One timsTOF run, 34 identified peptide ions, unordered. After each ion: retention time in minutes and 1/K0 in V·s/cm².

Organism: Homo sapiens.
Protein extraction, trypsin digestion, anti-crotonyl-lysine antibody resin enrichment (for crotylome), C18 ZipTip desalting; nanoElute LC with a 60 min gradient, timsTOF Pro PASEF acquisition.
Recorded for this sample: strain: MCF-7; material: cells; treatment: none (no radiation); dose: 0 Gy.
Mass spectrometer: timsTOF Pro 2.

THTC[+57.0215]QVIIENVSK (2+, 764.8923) RT 14.1 min; 1/K0 = 1.030
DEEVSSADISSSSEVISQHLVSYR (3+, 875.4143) RT 53.4 min; 1/K0 = 1.055
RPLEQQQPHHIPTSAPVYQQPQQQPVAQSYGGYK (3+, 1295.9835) RT 24.9 min; 1/K0 = 1.165
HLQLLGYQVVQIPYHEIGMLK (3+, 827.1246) RT 72.9 min; 1/K0 = 1.084
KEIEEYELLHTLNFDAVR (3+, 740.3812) RT 58.6 min; 1/K0 = 0.904
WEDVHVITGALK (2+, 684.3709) RT 38.7 min; 1/K0 = 0.983
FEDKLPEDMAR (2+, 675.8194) RT 22.2 min; 1/K0 = 0.983
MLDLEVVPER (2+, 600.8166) RT 46.8 min; 1/K0 = 0.900
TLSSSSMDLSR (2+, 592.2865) RT 16.4 min; 1/K0 = 0.906
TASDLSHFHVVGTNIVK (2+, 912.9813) RT 32.7 min; 1/K0 = 1.162
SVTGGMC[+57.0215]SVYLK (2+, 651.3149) RT 27.7 min; 1/K0 = 0.963
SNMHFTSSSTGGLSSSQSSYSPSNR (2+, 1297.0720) RT 18.6 min; 1/K0 = 1.270
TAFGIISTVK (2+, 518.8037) RT 38.3 min; 1/K0 = 0.882
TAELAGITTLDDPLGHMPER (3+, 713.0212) RT 58.9 min; 1/K0 = 0.935
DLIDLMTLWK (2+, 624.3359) RT 86.3 min; 1/K0 = 0.921
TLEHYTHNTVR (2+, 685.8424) RT 5.2 min; 1/K0 = 1.012
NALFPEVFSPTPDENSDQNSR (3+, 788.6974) RT 61.1 min; 1/K0 = 0.915
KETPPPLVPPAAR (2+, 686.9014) RT 17.2 min; 1/K0 = 0.975
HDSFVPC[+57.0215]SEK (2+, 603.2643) RT 7.2 min; 1/K0 = 0.908
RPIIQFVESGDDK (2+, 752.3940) RT 28.4 min; 1/K0 = 1.019
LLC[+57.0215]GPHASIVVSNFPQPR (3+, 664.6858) RT 42.9 min; 1/K0 = 0.877
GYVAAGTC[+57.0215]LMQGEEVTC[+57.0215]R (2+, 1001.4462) RT 37.0 min; 1/K0 = 1.173
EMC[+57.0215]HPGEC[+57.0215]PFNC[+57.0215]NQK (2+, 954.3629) RT 10.8 min; 1/K0 = 1.105
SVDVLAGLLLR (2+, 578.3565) RT 75.6 min; 1/K0 = 0.948
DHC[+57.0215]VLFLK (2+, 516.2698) RT 27.2 min; 1/K0 = 0.884
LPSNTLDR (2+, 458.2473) RT 8.7 min; 1/K0 = 0.798
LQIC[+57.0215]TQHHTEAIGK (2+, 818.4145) RT 7.7 min; 1/K0 = 1.094
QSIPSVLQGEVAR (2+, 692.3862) RT 37.9 min; 1/K0 = 0.987
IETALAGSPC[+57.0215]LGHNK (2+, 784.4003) RT 16.8 min; 1/K0 = 1.104
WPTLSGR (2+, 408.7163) RT 23.2 min; 1/K0 = 0.782
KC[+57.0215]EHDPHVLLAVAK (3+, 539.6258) RT 12.0 min; 1/K0 = 0.900
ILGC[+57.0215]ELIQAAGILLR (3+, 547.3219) RT 84.5 min; 1/K0 = 0.851
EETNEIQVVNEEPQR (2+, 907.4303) RT 22.1 min; 1/K0 = 1.084
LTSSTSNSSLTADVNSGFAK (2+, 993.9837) RT 31.3 min; 1/K0 = 1.171